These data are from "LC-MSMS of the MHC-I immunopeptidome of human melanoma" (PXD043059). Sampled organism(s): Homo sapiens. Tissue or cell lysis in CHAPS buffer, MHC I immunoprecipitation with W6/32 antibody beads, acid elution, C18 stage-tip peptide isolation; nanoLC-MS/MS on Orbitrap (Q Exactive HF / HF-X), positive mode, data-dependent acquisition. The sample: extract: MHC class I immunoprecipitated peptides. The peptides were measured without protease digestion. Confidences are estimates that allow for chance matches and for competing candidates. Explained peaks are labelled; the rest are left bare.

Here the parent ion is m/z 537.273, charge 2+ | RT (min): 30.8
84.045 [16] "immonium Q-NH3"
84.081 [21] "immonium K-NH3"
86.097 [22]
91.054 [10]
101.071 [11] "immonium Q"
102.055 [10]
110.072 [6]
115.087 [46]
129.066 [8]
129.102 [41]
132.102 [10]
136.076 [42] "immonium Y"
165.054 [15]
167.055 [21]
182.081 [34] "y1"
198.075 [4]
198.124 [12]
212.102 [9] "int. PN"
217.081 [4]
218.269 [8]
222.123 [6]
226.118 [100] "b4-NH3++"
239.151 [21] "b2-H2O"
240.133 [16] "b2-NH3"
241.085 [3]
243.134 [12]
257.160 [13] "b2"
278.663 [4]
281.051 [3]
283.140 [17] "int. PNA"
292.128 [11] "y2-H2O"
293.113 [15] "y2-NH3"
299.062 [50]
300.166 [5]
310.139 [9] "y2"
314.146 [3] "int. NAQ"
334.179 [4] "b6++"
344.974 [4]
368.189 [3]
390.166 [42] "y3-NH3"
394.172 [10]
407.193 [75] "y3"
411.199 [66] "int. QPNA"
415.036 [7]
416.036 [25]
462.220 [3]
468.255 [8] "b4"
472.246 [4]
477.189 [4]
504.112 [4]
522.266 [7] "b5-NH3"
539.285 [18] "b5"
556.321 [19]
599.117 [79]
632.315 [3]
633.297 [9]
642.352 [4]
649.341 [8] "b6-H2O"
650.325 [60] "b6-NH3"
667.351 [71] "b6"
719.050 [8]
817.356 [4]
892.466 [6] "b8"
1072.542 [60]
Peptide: KQPNAQPQY
Confidence in the match: very high
Molecular formula: C47H72N14O15
Theoretical neutral mass: 1072.5302 Da
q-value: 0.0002
Species: Homo sapiens
Precursor neutral mass: 1072.531 Da